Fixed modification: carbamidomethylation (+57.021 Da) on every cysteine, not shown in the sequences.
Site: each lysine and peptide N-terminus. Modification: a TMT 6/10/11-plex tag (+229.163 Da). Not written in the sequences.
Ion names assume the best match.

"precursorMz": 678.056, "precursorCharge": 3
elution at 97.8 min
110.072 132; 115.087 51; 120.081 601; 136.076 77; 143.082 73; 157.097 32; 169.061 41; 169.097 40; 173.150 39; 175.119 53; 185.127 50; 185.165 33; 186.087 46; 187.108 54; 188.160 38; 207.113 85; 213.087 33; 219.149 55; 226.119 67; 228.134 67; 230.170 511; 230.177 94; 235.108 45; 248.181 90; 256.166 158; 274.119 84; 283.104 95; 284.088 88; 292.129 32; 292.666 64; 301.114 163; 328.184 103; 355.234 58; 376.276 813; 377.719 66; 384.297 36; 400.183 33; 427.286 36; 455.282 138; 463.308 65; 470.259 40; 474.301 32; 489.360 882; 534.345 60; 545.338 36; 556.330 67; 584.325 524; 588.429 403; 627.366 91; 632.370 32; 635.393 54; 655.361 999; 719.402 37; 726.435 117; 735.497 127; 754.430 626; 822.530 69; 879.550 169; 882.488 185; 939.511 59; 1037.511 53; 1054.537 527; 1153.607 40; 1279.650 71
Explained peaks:
376.276  y1
489.360  y2
588.429  y3
735.497  y4
822.530  y5
879.550  y6
455.282  b2
584.325  b3
655.361  b4
754.430  b5
882.488  b6
939.511  b7
1054.537  b8
1153.607  b9
1037.511  b8-NH3
1279.650  b11-H2O
427.286  a2
556.330  a3
627.366  a4
726.435  a5
157.097  internal VG
186.087  internal QG
207.113  internal SF-CO
228.134  internal VQ
235.108  internal SF
274.119  internal GSF-H2O
292.129  internal GSF
301.114  internal QGD
400.183  internal VQGD
120.081  imm. F
230.170  cleaved tag
Ranked matches: {"PQEAVQGDVGSFVLK": "99%"}
Monoisotopic mass: 2031.1406 Da
Explained intensity: 79%
Bonds covered: 13 of 14
Protein: 2-hydroxyacyl-CoA lyase 2 (ILVBL, A1L0T0)
Residues: 390-404
Organism: Homo sapiens
Neutral mass: 2031.146 Da
Stretches of unproven order: P1-Q2

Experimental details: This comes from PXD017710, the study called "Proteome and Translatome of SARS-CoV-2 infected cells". Taxonomy: Homo sapiens. Proteins were subjected to digestion with trypsin. The peptide ions were fragmented by HCD; the mass spectrometer was Q Exactive HF.